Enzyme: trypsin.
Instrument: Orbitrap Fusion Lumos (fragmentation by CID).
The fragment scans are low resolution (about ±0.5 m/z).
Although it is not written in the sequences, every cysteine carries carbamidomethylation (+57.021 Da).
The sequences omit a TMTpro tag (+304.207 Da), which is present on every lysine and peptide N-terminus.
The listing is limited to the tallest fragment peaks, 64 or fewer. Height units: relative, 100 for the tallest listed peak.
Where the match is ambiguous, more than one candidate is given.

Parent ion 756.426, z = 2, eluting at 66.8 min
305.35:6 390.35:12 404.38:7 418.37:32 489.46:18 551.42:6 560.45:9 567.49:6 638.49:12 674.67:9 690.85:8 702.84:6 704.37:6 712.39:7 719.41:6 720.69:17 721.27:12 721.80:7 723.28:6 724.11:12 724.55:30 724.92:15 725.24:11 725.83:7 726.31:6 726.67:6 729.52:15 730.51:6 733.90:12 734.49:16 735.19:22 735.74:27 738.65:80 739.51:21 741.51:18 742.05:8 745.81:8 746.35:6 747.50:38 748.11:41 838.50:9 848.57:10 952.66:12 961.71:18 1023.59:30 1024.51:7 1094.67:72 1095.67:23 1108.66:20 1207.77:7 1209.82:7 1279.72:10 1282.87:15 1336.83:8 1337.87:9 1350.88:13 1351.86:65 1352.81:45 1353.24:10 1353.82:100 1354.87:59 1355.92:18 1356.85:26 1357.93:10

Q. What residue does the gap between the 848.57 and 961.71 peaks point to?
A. The observed gap, 113.14, agrees with the residue mass of leucine or isoleucine (L/I), 113.08.

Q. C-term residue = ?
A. Arginine [R].

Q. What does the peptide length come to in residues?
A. 11 residues in total.

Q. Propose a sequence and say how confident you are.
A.
* LAANSSLFTQR, 0.99

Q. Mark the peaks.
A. y10 = 1094.67; prec-H2O++ = 747.50; b1 = 418.37; y9 = 1023.59; y10 isotope = 1095.67; b8 = 1108.66; b7 = 961.71; b2 = 489.46; y6-NH3 = 734.49; y8 = 952.66; a1 = 390.35; b6 = 848.57; y7 = 838.50; b10 = 1337.87; b3 = 560.45; y3 = 404.38; b9 = 1209.82; y9 isotope = 1024.51; y4 = 551.42

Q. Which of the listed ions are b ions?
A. b1, b2, b3, b6, b7, b8, b9 and b10.

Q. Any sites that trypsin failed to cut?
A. Count: 0.

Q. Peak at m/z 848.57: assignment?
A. Ion: b6. m/z: 848.57. Corresponds to the first 6 residues (LAANSS), charge 1+.

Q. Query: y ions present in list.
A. y3, y4, y7, y8, y9 and y10.